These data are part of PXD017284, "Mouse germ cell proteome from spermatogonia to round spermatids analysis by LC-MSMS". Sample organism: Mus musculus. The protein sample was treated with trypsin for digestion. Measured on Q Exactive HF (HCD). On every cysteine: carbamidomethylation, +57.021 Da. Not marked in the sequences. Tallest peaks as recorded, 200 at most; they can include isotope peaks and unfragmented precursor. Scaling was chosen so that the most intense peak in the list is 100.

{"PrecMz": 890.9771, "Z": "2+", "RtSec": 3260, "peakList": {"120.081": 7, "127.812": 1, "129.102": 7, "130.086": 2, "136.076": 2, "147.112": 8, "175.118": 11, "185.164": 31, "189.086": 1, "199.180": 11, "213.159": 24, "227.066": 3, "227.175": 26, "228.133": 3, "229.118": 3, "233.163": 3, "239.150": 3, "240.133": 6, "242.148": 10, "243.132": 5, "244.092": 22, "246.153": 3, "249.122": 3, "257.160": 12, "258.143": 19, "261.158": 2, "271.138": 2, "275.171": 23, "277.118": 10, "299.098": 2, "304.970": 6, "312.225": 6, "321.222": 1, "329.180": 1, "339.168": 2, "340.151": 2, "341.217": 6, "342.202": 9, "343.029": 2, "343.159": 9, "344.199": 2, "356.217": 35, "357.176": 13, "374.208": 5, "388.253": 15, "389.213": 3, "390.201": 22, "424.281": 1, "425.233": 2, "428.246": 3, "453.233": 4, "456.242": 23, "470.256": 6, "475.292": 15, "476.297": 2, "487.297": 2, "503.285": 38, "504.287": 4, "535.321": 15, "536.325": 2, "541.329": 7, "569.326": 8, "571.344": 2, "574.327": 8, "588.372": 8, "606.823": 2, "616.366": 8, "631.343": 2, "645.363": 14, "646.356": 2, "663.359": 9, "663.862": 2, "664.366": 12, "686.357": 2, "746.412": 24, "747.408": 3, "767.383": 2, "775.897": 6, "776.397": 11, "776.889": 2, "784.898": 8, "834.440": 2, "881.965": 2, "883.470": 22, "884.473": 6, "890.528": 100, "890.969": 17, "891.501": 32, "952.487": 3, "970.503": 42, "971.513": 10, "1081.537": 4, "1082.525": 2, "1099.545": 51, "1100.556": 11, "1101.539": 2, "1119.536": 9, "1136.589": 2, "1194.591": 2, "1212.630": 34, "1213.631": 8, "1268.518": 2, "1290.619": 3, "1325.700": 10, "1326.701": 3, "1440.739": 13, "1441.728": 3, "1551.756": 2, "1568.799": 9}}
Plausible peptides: {"LVQDLLESHTASLQAR": "99%"}
Modified residues: none
Calculated monoisotopic mass: 1779.9479 Da
Precursor error: -4.6 ppm
Cleavages seen: 15 of 15
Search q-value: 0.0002
Protein match: Midasin (Mdn1, A2ANY6)
Species: Mus musculus
Order not fixed by the main ion series: none
Peak identities:
* 175.12 = y1
* 246.15 = y2
* 374.21 = y3
* 487.30 = y4
* 574.33 = y5
* 645.36 = y6
* 746.41 = y7
* 883.47 = y8
* 970.50 = y9
* 1099.55 = y10
* 1212.63 = y11
* 606.82 = y11++
* 1325.70 = y12
* 663.36 = y12++
* 1440.74 = y13
* 1568.80 = y14
* 784.90 = y14++
* 834.44 = y15++
* 213.16 = b2
* 341.22 = b3
* 456.24 = b4
* 569.33 = b5
* 1136.59 = b10
* 952.49 = y9-H2O
* 1081.54 = y10-H2O
* 1082.53 = y10-NH3
* 1551.76 = y14-NH3
* 775.90 = y14-H2O++
* 776.40 = y14-NH3++
* 185.16 = a2
* 428.25 = a4
* 541.33 = a5
* 881.97 = precursor-H2O++
* 199.18 = internal LL-CO
* 227.18 = internal LL
* 228.13 = internal VQ
* 229.12 = internal DL
* 242.15 = internal LQ
* 243.13 = internal LE
* 244.09 = internal QD
* 329.18 = internal SLQ
* 342.20 = internal DLL
* 343.16 = internal VQD
* 356.22 = internal LLE
* 357.18 = internal QDL
* 470.26 = internal QDLL
* 663.86 = y12++ isotope
* 884.47 = y8 isotope
* 971.51 = y9 isotope
* 1100.56 = y10 isotope
* 1213.63 = y11 isotope
* 1326.70 = y12 isotope